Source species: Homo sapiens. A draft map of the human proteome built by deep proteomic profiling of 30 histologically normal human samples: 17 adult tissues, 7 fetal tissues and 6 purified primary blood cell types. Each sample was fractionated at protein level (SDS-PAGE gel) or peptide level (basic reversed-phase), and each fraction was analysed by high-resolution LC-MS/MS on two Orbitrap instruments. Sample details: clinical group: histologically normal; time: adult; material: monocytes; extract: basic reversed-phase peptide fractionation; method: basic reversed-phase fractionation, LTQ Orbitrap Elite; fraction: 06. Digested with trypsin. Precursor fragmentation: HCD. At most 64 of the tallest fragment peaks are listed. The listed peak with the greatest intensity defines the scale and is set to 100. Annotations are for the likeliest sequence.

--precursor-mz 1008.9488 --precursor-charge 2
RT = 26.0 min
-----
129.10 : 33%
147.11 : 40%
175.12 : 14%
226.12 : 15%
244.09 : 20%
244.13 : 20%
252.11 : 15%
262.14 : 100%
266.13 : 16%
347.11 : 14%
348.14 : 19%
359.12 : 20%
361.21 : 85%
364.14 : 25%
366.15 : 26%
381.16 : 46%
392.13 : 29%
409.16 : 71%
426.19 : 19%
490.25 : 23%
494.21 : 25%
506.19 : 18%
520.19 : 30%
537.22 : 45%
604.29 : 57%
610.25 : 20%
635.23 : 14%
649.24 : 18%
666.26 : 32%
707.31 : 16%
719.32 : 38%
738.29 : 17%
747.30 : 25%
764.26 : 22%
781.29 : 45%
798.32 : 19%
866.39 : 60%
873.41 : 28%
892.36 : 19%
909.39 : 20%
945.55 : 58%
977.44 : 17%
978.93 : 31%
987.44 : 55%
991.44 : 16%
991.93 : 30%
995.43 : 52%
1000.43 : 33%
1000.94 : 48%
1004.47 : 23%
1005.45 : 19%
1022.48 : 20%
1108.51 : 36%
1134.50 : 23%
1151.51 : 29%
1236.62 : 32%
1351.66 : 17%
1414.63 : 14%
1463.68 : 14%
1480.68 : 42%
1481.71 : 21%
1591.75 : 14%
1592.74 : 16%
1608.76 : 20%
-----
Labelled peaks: 147.11 -> y1 +K, 262.14 -> y2 +D, 361.21 -> y3 +V, 490.25 -> y4 +E, 604.29 -> y5 +N, 719.32 -> y6 +D, 866.39 -> y7 +F, 995.43 -> y8 +E, 1108.51 -> y9 +I, 1236.62 -> y10 +K, 1351.66 -> y11 +D, 1480.68 -> y12 +E, 1608.76 -> y13 +Q, 873.41 -> y14++ +H, 409.16 -> b3 +[+43.0058]-NNH, 537.22 -> b4 +Q, 666.26 -> b5 +E, 781.29 -> b6 +D, 909.39 -> b7 +K, 1022.48 -> b8 +I, 1151.51 -> b9 +E, 707.31 -> b11++ +FD, 129.10 -> y1-H2O, 244.13 -> y2-H2O, 977.44 -> y8-H2O, 1463.68 -> y12-NH3, 392.13 -> b3-NH3, 520.19 -> b4-NH3, 649.24 -> b5-NH3, 764.26 -> b6-NH3, 892.36 -> b7-NH3, 1004.47 -> b8-H2O, 1005.45 -> b8-NH3, 1134.50 -> b9-NH3, 381.16 -> a3, 1000.43 -> precursor-NH3++, 244.09 -> int. NE, 252.11 -> int. NH, 266.13 -> int. HQ, 359.12 -> int. DNE, 506.19 -> int. EFDN, 1000.94 -> precursor-NH3++ isotope
Top candidate: [+43.0058]-NNHQEDKIEFDNEVDK [99%]
Formula: C83H125N25O34; Share of listed intensity explained: 73%